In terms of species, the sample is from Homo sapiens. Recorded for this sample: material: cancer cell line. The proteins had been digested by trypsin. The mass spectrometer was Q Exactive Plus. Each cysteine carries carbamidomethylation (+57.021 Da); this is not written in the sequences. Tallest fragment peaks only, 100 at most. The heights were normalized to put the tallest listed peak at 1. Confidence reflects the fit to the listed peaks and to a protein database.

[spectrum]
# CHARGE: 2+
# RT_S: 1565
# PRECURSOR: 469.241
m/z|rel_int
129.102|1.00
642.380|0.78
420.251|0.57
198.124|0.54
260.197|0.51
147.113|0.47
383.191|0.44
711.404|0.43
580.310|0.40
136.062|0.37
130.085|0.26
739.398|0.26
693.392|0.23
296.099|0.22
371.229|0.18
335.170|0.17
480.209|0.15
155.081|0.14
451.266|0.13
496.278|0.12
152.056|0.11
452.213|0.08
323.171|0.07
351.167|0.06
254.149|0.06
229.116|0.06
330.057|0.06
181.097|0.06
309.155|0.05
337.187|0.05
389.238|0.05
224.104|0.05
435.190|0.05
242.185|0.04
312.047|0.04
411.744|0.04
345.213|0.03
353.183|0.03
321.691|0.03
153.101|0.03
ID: KS[Phospho]PGVEIK - 99%
Chemical formula: C38H69N10O15P; Monoisotopic mass: 936.4681 Da; Matched intensity: 79%; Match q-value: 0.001; Protein: BTB/POZ domain-containing protein KCTD3 (KCTD3, Q9Y597); Position in protein: 710-717; Organism: Homo sapiens; Precursor neutral mass: 936.467 Da
Fragment annotation:
147.11: y_1+
260.20: y_2+
389.24: y_3+
642.38: y_6+
321.69: y_6++
296.10: b_2+
129.10: y_1-H2O+
130.09: y_1-NH3+
242.19: y_2-H2O+
371.23: y_3-H2O+
711.40: y_7-H3PO4+
198.12: b_2-H3PO4+
451.27: b_5-H3PO4+
580.31: b_6-H3PO4+
693.39: b_7-H3PO4+
420.25: precursor-H3PO4++
155.08: internal PG
229.12: internal VE
254.15: internal PGV
383.19: internal PGVE
496.28: internal PGVEI